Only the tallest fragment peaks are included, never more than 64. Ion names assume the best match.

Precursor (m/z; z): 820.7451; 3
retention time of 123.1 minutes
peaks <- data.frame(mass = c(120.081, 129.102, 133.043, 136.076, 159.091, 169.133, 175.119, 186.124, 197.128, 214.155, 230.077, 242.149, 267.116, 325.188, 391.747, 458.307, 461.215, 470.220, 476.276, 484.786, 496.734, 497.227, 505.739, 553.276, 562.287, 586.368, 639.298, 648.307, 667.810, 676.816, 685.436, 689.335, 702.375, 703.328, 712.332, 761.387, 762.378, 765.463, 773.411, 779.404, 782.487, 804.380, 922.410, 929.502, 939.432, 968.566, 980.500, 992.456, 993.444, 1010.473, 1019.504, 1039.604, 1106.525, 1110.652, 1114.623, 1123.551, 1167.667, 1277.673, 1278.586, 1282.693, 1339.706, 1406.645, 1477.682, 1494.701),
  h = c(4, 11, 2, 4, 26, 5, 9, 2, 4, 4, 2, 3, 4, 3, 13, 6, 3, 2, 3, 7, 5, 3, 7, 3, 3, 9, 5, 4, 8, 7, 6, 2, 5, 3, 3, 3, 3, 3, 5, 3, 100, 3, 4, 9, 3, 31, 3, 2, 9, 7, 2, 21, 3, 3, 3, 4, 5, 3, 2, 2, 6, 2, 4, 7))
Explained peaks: {"y1 +R": 175.119, "y5": 702.375, "y6 +A": 773.411, "y8 +GV": 929.502, "y9 +K(+57.02)": 1114.623, "y10 +Y": 1277.673, "y17 2+": 1019.504, "a2": 267.116, "F immonium": 120.081, "Y immonium": 136.076, "W immonium": 159.091}
Candidates, best first:
- MYKEEGLNAFYK(+57.02)GVAPLWMR 40%
Measured neutral mass: 2459.213 Da

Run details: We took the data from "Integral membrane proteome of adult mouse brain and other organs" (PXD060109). Taxon: Mus musculus. Recorded for this sample: genotype: wild type; material: heart; extract: integral membrane fraction (carbonate-extracted); time: adult. Proteins were proteolysed with trypsin.